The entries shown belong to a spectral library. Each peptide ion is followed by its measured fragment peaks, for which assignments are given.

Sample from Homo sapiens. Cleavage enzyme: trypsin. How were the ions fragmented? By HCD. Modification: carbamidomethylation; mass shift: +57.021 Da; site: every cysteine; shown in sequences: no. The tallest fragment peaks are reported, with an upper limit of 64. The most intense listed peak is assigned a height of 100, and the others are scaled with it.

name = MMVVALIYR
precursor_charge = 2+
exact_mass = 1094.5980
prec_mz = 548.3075
mz;Relative intensity [%];annotation
120.081;8;
125.509;2;
129.021;2;
129.103;2;
136.076;3;immonium Y
137.921;2;
142.069;14;
155.118;4;
171.149;8;int. VV-CO
175.119;15;y1
183.185;18;
187.090;55;
190.072;5;
199.143;4;int. VV
199.180;4;
203.121;4;
211.180;15;
235.075;4;
235.094;59;a2
239.175;6;
263.088;62;b2
298.142;3;
318.176;5;
321.156;5;y2-NH3
338.180;6;y2
339.196;3;
360.197;3;
362.156;23;b3
451.267;6;y3
454.972;13;
564.349;25;y4
592.913;4;
635.388;85;y5
727.336;6;
734.455;100;y6
831.817;4;
833.524;97;y7
838.386;7;
839.370;6;
964.576;30;
1087.334;5;
Confidence: 0.99

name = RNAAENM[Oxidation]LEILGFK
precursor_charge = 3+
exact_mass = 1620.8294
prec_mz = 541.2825
mz;Relative intensity [%];annotation
120.081;11;immonium F
127.086;9;
129.102;8;y1-H2O
130.086;3;y1-NH3
147.112;10;y1
155.081;9;
199.180;14;
213.992;6;
227.174;3;
232.002;5;
242.149;2;
243.133;3;
255.019;16;
256.002;22;
265.998;3;
273.029;14;
274.013;26;
284.008;100;
294.180;8;y2
297.028;9;
315.039;61;
342.189;5;b3
351.201;22;y3
370.177;7;
393.170;3;b7-H2O++
393.665;3;b7-NH3++
394.939;8;
402.176;26;b7++
404.207;18;
413.224;19;b4
453.975;6;
454.979;10;
455.966;17;
464.284;15;y4
465.960;3;
471.986;14;
479.965;10;
482.727;7;
496.993;41;
497.978;3;
507.971;3;
508.269;7;
508.942;6;
514.274;24;
519.951;10;p-CH4SO+++
520.284;11;p-CH4SO+++ iso1
577.368;26;y5
638.289;3;
639.283;3;b6-NH3
656.309;51;b6
688.402;9;y6-H2O
694.376;3;
706.412;43;y6
724.375;9;
727.341;6;
739.342;3;b7-CH4SO
781.407;21;
803.341;19;b7
819.498;30;y7
838.370;7;
842.526;3;
855.396;7;
910.475;7;
928.465;14;
Confidence: 0.99